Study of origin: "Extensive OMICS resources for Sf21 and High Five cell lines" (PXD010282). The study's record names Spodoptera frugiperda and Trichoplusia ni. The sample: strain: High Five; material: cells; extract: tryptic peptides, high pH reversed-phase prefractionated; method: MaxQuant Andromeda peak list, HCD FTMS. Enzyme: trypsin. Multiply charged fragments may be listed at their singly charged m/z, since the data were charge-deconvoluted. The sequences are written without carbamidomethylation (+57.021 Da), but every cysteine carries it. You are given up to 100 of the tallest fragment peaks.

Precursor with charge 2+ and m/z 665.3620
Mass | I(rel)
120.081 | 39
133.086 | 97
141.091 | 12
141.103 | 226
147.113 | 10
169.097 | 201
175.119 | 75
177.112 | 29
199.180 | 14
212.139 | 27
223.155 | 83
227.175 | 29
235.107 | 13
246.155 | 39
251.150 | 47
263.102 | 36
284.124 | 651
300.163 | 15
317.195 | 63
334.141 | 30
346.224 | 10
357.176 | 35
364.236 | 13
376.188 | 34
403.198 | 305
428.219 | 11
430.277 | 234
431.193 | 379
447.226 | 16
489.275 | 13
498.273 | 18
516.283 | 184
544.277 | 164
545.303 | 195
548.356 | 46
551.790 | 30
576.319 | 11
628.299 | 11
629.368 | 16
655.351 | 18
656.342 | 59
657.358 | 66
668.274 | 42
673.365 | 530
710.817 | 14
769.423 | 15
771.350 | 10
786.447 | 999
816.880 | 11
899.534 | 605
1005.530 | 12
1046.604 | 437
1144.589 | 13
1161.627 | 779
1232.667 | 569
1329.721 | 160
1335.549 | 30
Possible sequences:
#1 PADFLLQDIAAR	99%
PTMs: none
Calculated mass: 1328.7089 Da
Error: +0.4 ppm
Intensity explained: 93%
Cleavages seen: 11 of 11
Source protein: Uncharacterized protein LOC113500689 isoform X1 (LOC113500689, A0A7E5WAZ4)
Location: 410-421
Organism: Trichoplusia ni
Residues whose order the peaks leave open: none
Peak annotations: y_1 175.119 | y_2 246.155 | y_3 317.195 | y_4 430.277 | y_5 545.303 | y_6 673.365 | y_7 786.447 | y_8 899.534 | y_9 1046.604 | y_10 1161.627 | y_11 1232.667 | b_2 169.097 | b_3 284.124 | b_4 431.193 | b_5 544.277 | b_6 657.358 | y_3-NH3 300.163 | y_6-H2O 655.351 | y_6-NH3 656.342 | y_7-NH3 769.423 | y_10-NH3 1144.589 | a_2 141.103 | a_4 403.198 | a_5 516.283 | a_6 629.368 | parent 1329.721 | int. LL-CO 199.180 | int. LL 227.175 | int. DF-CO 235.107 | int. DF 263.102 | int. ADF 334.141 | int. LQD 357.176 | int. DFL 376.188 | int. ADFL 447.226 | int. DFLL 489.275 | immonium F 120.081